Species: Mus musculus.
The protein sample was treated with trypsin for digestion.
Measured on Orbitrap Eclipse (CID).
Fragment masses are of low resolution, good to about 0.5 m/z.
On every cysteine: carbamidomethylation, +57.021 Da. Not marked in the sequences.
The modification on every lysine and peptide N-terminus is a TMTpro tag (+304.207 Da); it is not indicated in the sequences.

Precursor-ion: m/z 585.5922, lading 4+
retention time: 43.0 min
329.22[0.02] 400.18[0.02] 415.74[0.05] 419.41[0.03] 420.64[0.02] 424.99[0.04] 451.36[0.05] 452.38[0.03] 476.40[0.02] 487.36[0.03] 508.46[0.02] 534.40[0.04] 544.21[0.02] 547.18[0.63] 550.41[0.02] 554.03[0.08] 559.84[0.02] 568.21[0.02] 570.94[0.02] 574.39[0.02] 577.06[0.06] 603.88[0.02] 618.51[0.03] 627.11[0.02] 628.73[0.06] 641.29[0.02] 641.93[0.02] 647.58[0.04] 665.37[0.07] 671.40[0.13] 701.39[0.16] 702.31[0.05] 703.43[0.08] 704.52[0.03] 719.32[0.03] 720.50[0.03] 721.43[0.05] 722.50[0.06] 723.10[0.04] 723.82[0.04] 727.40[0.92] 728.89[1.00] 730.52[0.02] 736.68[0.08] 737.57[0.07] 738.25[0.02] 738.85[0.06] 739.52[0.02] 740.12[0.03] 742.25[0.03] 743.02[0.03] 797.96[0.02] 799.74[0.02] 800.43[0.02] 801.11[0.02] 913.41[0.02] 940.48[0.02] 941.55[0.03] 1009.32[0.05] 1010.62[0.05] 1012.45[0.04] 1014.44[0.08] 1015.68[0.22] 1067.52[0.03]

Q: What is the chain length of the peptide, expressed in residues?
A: 17 residues long.

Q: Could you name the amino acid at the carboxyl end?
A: Arginine [R].

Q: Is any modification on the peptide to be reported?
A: Nope.

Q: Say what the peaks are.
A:
329.22 → y(3)
487.36 → y(5)
701.39 → y(7)
913.41 → y(9)
1067.52 → y(11)
534.40 → y(11)^2
547.18 → b(10)^3
671.40 → b(14)^3
703.43 → b(15)^3
702.31 → y(7) iso1

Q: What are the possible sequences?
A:
* RPPGQKPGPDLTSAPGR (probable, 95%)

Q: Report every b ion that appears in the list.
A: b10, b14 and b15.